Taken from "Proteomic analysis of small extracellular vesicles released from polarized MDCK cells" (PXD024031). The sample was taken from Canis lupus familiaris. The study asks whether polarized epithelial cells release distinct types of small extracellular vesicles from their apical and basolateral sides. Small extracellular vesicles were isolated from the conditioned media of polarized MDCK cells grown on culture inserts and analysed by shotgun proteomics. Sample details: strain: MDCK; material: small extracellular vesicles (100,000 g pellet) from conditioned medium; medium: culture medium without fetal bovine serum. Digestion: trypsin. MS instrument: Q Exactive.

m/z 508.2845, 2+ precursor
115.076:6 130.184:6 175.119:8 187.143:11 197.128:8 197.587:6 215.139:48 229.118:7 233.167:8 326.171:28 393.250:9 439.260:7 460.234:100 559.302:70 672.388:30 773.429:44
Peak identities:
175.119  y1+
215.139  a2+
326.171  b3-H2O+
439.260  b4-H2O+
460.234  y4+
559.302  y5+
672.388  y6+
773.429  y7+
Ranking:
#1 ELTLVGPMR (prob. 50%)
#2 EITLVGPMR (prob. 50%)
These differ only by I and L, which have the same mass.